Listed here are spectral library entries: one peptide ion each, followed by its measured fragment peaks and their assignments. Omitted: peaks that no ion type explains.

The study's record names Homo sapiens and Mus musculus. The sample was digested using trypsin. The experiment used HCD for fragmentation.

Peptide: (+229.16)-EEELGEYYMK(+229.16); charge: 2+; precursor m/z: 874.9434
136.075  8.4 immonium Y
230.169  100.0 cleaved tag
300.152  3.5 internal ELG
331.217  19.5 a1
359.212  28.2 b1
376.274  61.5 y1
460.259  12.0 a2
488.254  26.0 b2
507.314  22.3 y2
589.301  17.2 a3
617.296  48.6 b3
670.379  22.7 y3
702.385  7.8 a4
730.380  19.4 b4
787.398  16.7 b5
833.441  19.4 y4
888.449  9.5 a6
916.440  43.9 b6
962.481  6.0 y5
1019.502  20.7 y6
1051.506  5.8 a7
1079.505  26.0 b7
1242.578  14.4 b8
1261.620  7.9 y8
1390.662  6.8 y9
Probability: 99%

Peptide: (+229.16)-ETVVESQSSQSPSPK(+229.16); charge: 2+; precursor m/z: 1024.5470
230.169  63.2 cleaved tag
331.217  13.5 a1
359.212  35.5 b1
376.275  14.5 y1
432.266  8.4 a2
460.260  38.5 b2
473.328  100.0 y2
531.332  17.7 a3
559.330  41.3 b3
657.410  52.0 y4
658.404  67.9 b4
744.443  22.7 y5
787.437  37.9 b5
856.474  8.2 b6-18
874.475  14.2 b6
1016.042  13.2 parent-17^2
1046.550  11.3 y8
1089.566  9.5 b8
1391.692  18.7 b11
Probability: 99%

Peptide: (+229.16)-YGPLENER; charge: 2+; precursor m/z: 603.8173
136.075  2.8 immonium Y
175.118  37.3 y1
230.170  100.0 cleaved tag
287.129  4.4 y2-17
304.160  4.3 y2
365.239  6.5 a1
393.233  9.1 b1
418.204  12.2 y3
450.257  14.8 b2
632.397  4.7 a4
660.393  15.4 b4
757.379  6.0 y6
789.430  9.4 b5
814.409  17.7 y7
903.483  6.2 b6
1032.522  8.5 b7
Probability: 99%

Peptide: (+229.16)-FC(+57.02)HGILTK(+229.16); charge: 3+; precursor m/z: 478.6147
110.071  55.2 immonium H
120.081  3.3 immonium F
143.118  10.3 internal GI-28
171.113  3.2 internal GI
195.088  4.4 internal HG
230.170  58.2 cleaved tag
337.668  81.0 b3^2
349.244  6.7 a1
366.178  100.0 b4^2
376.276  67.9 y1
377.238  24.3 b1
422.721  6.3 b5^2
509.273  22.7 a2
537.269  67.3 b2
572.392  4.0 y3-18
590.407  83.6 y3
646.331  8.3 a3
674.328  10.6 b3
703.357  2.7 a4
703.490  11.3 y4
731.349  21.7 b4
760.510  16.2 y5
844.429  2.8 b5
Probability: 99%